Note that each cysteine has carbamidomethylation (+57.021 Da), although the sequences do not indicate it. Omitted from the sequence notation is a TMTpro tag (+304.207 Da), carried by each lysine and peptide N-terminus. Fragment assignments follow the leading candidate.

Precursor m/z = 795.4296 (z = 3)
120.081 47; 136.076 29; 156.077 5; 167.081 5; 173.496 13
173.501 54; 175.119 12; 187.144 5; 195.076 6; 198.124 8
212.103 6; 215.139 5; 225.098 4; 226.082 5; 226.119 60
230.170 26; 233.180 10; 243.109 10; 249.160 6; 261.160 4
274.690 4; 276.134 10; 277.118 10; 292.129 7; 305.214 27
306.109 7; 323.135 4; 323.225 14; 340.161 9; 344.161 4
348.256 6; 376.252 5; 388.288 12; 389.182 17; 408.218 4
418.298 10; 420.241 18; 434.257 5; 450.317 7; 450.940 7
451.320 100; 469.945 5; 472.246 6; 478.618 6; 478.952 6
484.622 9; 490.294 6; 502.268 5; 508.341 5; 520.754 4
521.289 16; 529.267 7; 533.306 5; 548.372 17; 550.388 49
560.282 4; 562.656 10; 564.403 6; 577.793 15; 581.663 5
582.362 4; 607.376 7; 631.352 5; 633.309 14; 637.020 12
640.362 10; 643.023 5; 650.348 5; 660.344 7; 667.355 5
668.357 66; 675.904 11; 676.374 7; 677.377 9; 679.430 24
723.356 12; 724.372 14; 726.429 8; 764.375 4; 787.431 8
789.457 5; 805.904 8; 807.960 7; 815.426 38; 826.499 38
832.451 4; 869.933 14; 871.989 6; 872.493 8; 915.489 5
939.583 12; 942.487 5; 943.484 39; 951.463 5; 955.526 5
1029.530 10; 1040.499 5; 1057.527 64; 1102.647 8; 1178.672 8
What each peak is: 451.320 [y1]; 550.388 [y2]; 679.430 [y3]; 826.499 [y4]; 939.583 [y5]; 1102.647 [y6]; 420.241 [b1]; 521.289 [b2]; 668.357 [b3]; 815.426 [b4]; 943.484 [b5]; 1057.527 [b6]; 650.348 [b3-H2O]; 1040.499 [b6-NH3]; 640.362 [a3]; 787.431 [a4]; 915.489 [a5]; 1029.530 [a6]; 198.124 [int(PQ-CO)]; 212.103 [int(NP)]; 226.119 [int(PQ)]; 243.109 [int(QN)]; 261.160 [int(IF)]; 276.134 [int(FQ)]; 277.118 [int(FE)]; 292.129 [int(QY)]; 340.161 [int(QNP)]; 389.182 [int(PQY)]; 502.268 [int(PQYI)]; 120.081 [F immonium]; 136.076 [Y immonium]; 305.214 [cleaved tag]
Peptide matches: {"DTFFQNPQYIFEVK": "confident, 99%"}
Theoretical neutral mass: 2383.2709 Da
Precursor error: -1.7 ppm
Bonds covered: 12 of 13
Protein: Calpain-5 (Capn5, Q8R4C0)
Residues: 382-395
Residues the ladder does not order: P7-Q8

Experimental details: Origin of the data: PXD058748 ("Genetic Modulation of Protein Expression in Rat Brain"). Taxon: Rattus norvegicus. Recorded for this sample: material: whole brain. Proteolysis: trypsin. The fragmentation method was HCD, and the measurements were made on Orbitrap Fusion.